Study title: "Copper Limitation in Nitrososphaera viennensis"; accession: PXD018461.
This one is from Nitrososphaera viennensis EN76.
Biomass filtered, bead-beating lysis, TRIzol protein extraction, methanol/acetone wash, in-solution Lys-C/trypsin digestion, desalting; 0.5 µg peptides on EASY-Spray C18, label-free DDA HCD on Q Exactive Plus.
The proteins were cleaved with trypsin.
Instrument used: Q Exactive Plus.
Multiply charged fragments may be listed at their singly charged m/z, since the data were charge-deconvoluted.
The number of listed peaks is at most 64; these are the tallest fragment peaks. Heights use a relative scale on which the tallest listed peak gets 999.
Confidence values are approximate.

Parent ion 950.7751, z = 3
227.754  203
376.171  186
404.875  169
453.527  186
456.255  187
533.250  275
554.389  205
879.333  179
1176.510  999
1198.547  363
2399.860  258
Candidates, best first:
1. KNNVPYNKLHDMGYPSIGC(cam)EPC(cam)TR: tentative, 60%
Peak assignments:
227.754  203 = n/a
376.171  186 = n/a
404.875  169 = n/a
453.527  186 = n/a
456.255  187 = b4
533.250  275 = y4
554.389  205 = n/a
879.333  179 = y7
1176.510  999 = y10
1198.547  363 = n/a
2399.860  258 = n/a